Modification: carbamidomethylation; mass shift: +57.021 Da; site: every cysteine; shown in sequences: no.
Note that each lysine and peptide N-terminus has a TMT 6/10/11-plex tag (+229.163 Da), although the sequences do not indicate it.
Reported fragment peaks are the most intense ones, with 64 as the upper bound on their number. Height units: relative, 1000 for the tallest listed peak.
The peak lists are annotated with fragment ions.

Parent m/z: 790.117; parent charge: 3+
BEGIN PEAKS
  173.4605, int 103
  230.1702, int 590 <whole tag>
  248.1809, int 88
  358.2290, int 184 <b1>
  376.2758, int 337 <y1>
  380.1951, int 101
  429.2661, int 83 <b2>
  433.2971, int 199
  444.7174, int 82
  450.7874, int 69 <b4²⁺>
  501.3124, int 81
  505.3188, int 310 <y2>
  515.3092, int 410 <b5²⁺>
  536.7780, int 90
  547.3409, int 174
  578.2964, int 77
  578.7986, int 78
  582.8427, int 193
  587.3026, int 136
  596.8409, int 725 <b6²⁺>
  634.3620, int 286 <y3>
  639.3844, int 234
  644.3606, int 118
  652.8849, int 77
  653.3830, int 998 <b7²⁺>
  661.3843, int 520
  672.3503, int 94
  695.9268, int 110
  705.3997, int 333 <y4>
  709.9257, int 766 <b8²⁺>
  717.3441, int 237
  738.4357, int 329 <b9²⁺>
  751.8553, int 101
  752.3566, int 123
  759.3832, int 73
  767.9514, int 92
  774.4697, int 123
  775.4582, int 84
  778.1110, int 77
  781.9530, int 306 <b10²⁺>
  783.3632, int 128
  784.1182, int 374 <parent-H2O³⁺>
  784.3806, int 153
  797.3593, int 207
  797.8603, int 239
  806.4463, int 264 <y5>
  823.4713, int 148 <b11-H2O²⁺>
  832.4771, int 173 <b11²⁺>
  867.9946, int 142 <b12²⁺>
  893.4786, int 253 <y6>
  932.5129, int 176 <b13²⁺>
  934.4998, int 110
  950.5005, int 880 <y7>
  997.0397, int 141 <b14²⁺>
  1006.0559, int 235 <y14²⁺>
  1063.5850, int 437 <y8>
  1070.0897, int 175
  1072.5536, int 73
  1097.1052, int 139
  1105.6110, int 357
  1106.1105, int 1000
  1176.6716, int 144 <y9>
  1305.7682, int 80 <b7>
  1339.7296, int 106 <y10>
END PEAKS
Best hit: QANKEYLLGSTAEEK, high, 99%
PTMs: only the fixed ones
Formula: C96[13C]12H177N22[15N]3O33
Theoretical neutral mass: 2367.3254 Da
Intensity explained: 61%
Protein: Eukaryotic translation elongation factor 1 epsilon-1 (EEF1E1, O43324)
Residues: 54-68
Protein's organism: Homo sapiens
Measured neutral mass: 2367.329 Da
Order not shown by the fragments: N3-K4
Probably mixed in: EREDEIATMECINNGK [z=3] - y2 433.30, y3 547.34, b3 644.36, y4 661.38, b4 759.38, y5 774.47, y6 934.50, b7 1072.55

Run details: Biological source: Homo sapiens. Experimental condition: material: sperm from semen; clinical group: normal. Protease: trypsin. Precursors were fragmented using HCD; instrument: Orbitrap Fusion.